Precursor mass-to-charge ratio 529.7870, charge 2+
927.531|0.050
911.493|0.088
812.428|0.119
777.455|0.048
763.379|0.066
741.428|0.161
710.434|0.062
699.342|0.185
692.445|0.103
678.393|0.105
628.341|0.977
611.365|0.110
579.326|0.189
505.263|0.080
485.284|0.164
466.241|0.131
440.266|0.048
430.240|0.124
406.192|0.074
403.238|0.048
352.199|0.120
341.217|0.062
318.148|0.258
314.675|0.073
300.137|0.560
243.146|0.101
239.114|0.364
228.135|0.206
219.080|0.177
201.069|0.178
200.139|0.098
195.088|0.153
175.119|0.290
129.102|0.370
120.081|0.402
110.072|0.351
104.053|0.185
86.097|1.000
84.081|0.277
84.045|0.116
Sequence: MSVLPTPASR (firm, 99%)
PTMs: none | Formula: C45H79N13O14S | Theoretical neutral mass: 1057.5590 Da | Precursor error: +0.4 ppm | Bonds covered: 6 of 9 | Precursor neutral mass: 1057.559 Da | Order not shown by the fragments: P5-T6, P7-S9
Annotated peaks:
- 86.097: imm. L/I
- 104.053: imm. M
- 175.119: y1
- 201.069: b2-H2O
- 219.080: b2
- 300.137: b3-H2O
- 314.675: y6++
- 318.148: b3
- 430.240: y4
- 628.341: y6
- 741.428: y7
- 927.531: y9

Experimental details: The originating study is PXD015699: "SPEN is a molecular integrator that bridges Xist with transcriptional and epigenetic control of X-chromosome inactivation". Organism of origin: Mus musculus. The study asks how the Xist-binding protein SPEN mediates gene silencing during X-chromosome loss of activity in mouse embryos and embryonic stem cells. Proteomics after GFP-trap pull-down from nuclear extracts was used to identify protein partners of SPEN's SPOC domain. Conditions of this sample: material: nuclear extract; extract: GFP-trap immunoprecipitate. Digestion: trypsin. Instrument: Q Exactive HF-X (fragmentation by HCD).